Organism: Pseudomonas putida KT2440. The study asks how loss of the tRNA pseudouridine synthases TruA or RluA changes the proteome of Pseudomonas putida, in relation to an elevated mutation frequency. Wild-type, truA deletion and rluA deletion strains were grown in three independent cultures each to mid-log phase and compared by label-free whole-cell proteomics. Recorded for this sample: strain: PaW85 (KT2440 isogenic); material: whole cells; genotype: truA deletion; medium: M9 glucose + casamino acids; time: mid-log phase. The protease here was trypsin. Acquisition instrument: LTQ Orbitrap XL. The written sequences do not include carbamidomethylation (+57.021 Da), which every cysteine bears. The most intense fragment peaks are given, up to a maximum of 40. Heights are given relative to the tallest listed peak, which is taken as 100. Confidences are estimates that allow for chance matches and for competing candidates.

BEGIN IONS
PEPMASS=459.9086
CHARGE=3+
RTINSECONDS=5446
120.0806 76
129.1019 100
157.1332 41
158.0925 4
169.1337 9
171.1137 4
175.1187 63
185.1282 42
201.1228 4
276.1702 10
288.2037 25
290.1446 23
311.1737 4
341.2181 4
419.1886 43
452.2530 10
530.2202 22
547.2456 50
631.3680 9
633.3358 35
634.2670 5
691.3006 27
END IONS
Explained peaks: y1 175.1187, y2 290.1446, y3 419.1886, y4 547.2456, y6 691.3006, b2 276.1702, y1-17 158.0925, y4-17 530.2202, internal IA-28 157.1332, internal IA 185.1282, immonium F 120.0806
Sequences that fit:
- FKIAINGSQEDR | 0.98
Calculated monoisotopic mass: 1376.7048 Da | Precursor mass error: -0.6 ppm | Share of listed intensity explained: 66% | Backbone bonds with an ion: 6 of 11 | Source protein: Sulphite reductase hemoprotein, beta subunit (cysI, Q88KB9) | Residues: 166-177 | Species: Pseudomonas putida | Observed mass: 1376.704 Da | Residues whose order the peaks leave open: F1-K2, I3-N6, G7-S8